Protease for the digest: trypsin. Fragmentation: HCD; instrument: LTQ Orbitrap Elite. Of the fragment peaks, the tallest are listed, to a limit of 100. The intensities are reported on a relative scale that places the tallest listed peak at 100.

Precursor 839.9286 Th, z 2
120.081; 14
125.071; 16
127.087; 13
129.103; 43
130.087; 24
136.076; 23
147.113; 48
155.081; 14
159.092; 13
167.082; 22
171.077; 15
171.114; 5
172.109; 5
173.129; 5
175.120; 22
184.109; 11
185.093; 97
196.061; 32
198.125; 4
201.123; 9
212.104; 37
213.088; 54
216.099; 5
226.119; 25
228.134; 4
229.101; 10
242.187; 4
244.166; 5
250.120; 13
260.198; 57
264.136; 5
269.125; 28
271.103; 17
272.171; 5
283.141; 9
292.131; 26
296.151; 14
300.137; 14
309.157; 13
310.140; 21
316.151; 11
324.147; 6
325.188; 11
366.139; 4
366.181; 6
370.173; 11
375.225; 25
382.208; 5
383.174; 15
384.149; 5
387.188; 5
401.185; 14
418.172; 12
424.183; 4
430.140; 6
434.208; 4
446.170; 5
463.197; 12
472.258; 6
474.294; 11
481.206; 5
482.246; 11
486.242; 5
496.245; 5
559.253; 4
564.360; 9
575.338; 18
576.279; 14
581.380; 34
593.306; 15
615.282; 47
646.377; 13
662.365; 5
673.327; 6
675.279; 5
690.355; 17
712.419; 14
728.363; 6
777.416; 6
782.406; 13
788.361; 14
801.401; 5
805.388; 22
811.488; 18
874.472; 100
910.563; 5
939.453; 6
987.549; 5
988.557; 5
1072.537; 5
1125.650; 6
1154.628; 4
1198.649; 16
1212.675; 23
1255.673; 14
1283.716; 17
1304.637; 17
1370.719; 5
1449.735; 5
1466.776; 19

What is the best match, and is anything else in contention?
1) DPPNGPNLPMATVDIK: 0.99

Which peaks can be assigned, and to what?
127.087 is int GP-CO | 129.103 is y1-H2O | 130.087 is y1-NH3 | 147.113 is y1 | 155.081 is int GP | 173.129 is int TV-CO | 184.109 is int PN-CO | 185.093 is a2 | 201.123 is int TV | 212.104 is int PN | 213.088 is b2 | 228.134 is int NL | 229.101 is int PM | 242.187 is y2-H2O | 260.198 is y2 | 269.125 is int PNG | 292.131 is b3-H2O | 300.137 is int PMA | 309.157 is int PPN | 310.140 is b3 | 316.151 is int TVD | 325.188 is int PNL | 366.181 is int PPNG | 375.225 is y3 | 382.208 is int GPNL | 387.188 is int ATVD | 401.185 is int PMAT | 424.183 is b4 | 463.197 is b5-H2O | 474.294 is y4 | 481.206 is b5 | 575.338 is y5 | 593.306 is int PNGPNL | 615.282 is int PMATVD | 646.377 is y6 | 675.279 is b7-NH3 | 777.416 is y7 | 782.406 is y15++ | 788.361 is b8-NH3 | 805.388 is b8 | 874.472 is y8 | 987.549 is y9 | 988.557 is y9 M+1 | 1198.649 is y11 | 1255.673 is y12 | 1304.637 is b13 | 1449.735 is y14-NH3 | 1466.776 is y14

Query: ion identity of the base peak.
What appears at m/z 874.472 is y8, namely the last 8 residues (PMATVDIK), charge 1+.

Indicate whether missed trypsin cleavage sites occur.
It has none.

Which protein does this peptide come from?
Actin nucleation-promoting factor WASL (WASL, O00401), residues 150 to 165.